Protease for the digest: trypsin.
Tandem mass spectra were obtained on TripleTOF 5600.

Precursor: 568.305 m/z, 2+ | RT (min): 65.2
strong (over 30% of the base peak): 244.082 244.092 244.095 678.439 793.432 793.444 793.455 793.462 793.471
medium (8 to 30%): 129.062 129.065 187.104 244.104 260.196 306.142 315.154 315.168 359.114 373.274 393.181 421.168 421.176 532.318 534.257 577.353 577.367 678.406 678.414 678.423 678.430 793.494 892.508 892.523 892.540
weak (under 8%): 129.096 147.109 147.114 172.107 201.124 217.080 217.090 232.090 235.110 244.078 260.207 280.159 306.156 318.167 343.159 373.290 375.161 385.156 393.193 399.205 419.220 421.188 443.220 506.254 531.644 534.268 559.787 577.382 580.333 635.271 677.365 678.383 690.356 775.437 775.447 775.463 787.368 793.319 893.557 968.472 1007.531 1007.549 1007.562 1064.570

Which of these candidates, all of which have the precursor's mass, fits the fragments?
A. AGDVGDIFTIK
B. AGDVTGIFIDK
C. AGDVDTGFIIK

The answer is C, AGDVDTGFIIK.

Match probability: 99%
Peak assignments: b2 = 129.07; y1 = 147.11; b3 = 244.09; y2 = 260.20; TGF internal = 306.14; a4 = 315.17; b4 = 343.16; y3 = 373.27; DTGF internal = 421.17; precursor-17^2 = 559.79; y5 = 577.37; y6 = 678.41; y7-18 = 775.44; y7 = 793.44; y8 = 892.51; y9 = 1007.55; y10 = 1064.57